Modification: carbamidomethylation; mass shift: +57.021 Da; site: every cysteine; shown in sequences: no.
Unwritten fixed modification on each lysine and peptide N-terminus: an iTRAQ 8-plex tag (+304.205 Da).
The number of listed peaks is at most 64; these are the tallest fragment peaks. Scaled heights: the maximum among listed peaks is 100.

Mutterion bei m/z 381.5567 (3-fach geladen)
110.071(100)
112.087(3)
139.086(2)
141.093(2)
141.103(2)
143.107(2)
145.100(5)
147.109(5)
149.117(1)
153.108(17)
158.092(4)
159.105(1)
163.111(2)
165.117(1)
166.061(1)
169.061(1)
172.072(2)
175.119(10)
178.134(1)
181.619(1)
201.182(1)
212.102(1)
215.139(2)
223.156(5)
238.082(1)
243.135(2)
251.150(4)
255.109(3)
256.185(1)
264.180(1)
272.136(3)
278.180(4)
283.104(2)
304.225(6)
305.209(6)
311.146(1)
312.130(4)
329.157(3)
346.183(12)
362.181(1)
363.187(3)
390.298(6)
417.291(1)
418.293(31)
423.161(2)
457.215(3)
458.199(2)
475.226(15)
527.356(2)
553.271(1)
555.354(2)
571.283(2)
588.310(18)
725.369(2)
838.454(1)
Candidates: {"LHLEGNR": "moderate, 65%", "IHLEGNR": "very low, 35%"}
Observed mass: 1141.648 Da
Explained peaks, taking the likeliest candidate: y1 (175.12), y3 (346.18), y4 (475.23), y5 (588.31), y6 (725.37), y6++ (363.19), b1 (418.29), b2 (555.35), b2++ (278.18), y1-NH3 (158.09), y2-NH3 (272.14), y3-NH3 (329.16), y4-H2O (457.22), y4-NH3 (458.20), y5-NH3 (571.28), a1 (390.30), a2 (527.36), internal GN (172.07), internal LE-CO (215.14), internal HL-CO (223.16), internal LE (243.14), internal HL (251.15), Imm-H (110.07), Imm-R-NH3 (112.09)

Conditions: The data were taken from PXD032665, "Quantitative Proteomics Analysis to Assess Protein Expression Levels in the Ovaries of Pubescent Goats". The sample comes from Capra hircus. Conditions of this sample: strain: Anhui white goat; material: ovary; itraq mix: prepubertal and pubertal ovaries. The sample was digested using trypsin. Data were collected on Q Exactive HF.